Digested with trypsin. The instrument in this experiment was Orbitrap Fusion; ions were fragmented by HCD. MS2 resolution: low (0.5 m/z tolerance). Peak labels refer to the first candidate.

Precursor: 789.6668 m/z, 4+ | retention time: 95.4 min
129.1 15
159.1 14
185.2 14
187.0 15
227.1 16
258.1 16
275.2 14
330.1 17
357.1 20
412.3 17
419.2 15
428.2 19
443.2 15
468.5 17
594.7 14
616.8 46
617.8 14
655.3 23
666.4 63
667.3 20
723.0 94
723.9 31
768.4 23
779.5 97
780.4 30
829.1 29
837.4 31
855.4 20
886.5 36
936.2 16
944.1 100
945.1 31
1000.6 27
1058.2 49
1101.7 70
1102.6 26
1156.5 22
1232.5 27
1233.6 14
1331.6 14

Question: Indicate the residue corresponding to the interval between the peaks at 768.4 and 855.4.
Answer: The gap comes to 87.0. The residue that fits is serine (S), residue mass 87.0.

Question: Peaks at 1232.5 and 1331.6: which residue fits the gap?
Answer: Peak-to-peak difference 99.1; matches valine (V), residue mass 99.1.

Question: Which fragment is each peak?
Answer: 129.1 y1-H2O or y2-H2O²⁺ | 258.1 y2-NH3 | 275.2 y2 | 357.1 y3-NH3 | 412.3 b4 | 428.2 b9²⁺ | 616.8 y11²⁺ | 655.3 b7 | 666.4 y12²⁺ | 723.0 y13²⁺ | 768.4 b8 | 779.5 y14²⁺ | 829.1 y15²⁺ | 837.4 b9-H2O | 855.4 b9 | 886.5 y16²⁺ | 944.1 y17²⁺ | 1000.6 y18²⁺ | 1058.2 y19²⁺ | 1101.7 y20²⁺ | 1156.5 b12 | 1232.5 y11 | 1233.6 y11+i | 1331.6 y12

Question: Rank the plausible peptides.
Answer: VALQDAGLSVSDIDDVILVGGQTRMPMVQK, very high, 99%

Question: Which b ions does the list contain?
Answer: b4, b7, b8, b9 and b12.

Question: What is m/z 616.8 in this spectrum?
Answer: m/z 616.8 represents y11²⁺, namely the last 11 residues (GGQTRMPMVQK), charge 2+.

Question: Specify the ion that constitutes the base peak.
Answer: m/z 944.1 is labelled y17²⁺, which refers to the last 17 residues (DDVILVGGQTRMPMVQK), charge 2+.